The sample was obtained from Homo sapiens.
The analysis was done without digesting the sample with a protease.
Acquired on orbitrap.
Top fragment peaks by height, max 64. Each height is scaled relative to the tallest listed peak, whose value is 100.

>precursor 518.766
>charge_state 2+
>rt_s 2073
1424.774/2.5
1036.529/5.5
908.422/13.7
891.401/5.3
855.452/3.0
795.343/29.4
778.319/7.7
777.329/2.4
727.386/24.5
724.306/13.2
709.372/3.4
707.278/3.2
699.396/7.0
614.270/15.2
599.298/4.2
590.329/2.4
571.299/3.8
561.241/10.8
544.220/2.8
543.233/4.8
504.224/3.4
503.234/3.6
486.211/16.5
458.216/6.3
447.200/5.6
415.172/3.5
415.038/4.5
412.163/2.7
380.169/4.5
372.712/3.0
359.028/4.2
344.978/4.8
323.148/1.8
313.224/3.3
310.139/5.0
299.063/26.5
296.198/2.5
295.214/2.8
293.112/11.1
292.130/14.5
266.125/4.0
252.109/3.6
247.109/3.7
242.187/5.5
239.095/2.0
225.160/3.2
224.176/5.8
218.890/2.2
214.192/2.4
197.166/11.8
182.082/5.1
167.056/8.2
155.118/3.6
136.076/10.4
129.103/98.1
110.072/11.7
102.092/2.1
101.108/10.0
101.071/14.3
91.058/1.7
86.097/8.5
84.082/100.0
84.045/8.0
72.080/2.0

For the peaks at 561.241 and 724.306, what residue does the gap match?
The gap amounts to 163.065; the matching residue is tyrosine (Y) at residue mass 163.063.

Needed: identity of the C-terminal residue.
Y (tyrosine).

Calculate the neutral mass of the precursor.
The calculation (m/z − 1.00728) × 2 returns 1035.517 Da.

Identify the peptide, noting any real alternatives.
1) KLAYGGHQY | 99%

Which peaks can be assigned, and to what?
84.082 imm. K-NH3
795.343 y7
727.386 b7
486.211 y4-H2O
292.130 y2-H2O
101.071 imm. Q
908.422 y8
724.306 y6
110.072 imm. H
293.112 y2-NH3
561.241 y5
136.076 imm. Y
101.108 a1
86.097 imm. L/I
84.045 imm. Q-NH3
778.319 y7-NH3
699.396 a7
224.176 b2-H2O
447.200 y3
1036.529 precursor
242.187 b2
891.401 y8-NH3
182.082 y1
310.139 y2
380.169 internal GGHQ
252.109 internal GGH
415.172 internal YGGH
504.224 y4
709.372 b7-H2O
313.224 b3
225.160 b2-NH3
707.278 y6-NH3
855.452 b8
544.220 y5-NH3
295.214 b3-H2O
296.198 b3-NH3
214.192 a2
590.329 b6
323.148 internal GHQ

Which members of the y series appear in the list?
y1, y2, y3, y4, y5, y6, y7 and y8.

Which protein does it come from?
Synergin gamma (SYNRG, Q9UMZ2), residues 1281 to 1289.

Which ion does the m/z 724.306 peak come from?
Assignment for m/z 724.306: y6, i.e. the last 6 residues (YGGHQY), charge 1+.

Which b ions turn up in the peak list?
b2, b3, b6, b7 and b8.